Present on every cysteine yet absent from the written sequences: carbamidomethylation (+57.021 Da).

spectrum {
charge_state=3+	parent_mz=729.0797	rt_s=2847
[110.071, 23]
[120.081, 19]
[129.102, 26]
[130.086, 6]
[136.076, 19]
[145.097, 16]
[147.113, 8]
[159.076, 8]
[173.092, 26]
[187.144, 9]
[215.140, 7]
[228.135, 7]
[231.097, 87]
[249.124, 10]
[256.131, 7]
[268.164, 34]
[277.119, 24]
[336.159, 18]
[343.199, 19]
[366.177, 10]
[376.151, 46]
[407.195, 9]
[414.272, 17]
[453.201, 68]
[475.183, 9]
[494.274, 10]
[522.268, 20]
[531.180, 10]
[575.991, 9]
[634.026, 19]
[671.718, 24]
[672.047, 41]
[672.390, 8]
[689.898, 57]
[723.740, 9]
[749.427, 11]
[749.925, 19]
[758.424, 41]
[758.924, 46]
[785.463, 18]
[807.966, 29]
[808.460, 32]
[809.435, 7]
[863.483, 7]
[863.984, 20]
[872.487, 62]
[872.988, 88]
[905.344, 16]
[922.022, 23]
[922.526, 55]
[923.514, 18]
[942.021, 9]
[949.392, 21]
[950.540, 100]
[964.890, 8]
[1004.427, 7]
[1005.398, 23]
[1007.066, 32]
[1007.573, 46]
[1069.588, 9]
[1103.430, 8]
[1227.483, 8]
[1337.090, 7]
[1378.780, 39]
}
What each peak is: 110.07 is imm. H, 120.08 is imm. F, 129.10 is y1-H2O, 130.09 is y1-NH3, 145.10 is a2, 147.11 is y1, 173.09 is b2, 187.14 is int(TL-CO), 215.14 is int(TL), 268.16 is b3-H2O, 343.20 is b4, 366.18 is int(EVH), 414.27 is y4, 634.03 is y17^3, 671.72 is y18^3, 672.05 is y18^3+i, 689.90 is y12^2, 749.43 is y13-H2O^2, 749.93 is y13-NH3^2, 758.42 is y13^2, 758.92 is y13^2+i, 785.46 is y7, 807.97 is y14^2, 863.48 is y15-H2O^2, 863.98 is y15-NH3^2, 872.49 is y15^2, 872.99 is y15^2+i, 922.02 is y16^2, 922.53 is y8, 942.02 is y17-NH3^2, 950.54 is y17^2, 1007.07 is y18^2, 1007.57 is y18^2+i, 1069.59 is y9, 1378.78 is y12
Best candidate: ATLGVEVHPLVFHTNRGPIK (high, 99%)
Formula: C100H161N29O26
Mass error: +0.2 ppm
Share of listed intensity explained: 66%
Protein: GTP-binding nuclear protein Ran (RAN, P62826)
Location: 41-60
Species: Homo sapiens
Precursor neutral mass: 2184.217 Da
Order taken from the database: A1-T2, P9-V11, T14-R16, G17-I19

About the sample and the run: Species sampled: Homo sapiens. Fragmentation by HCD.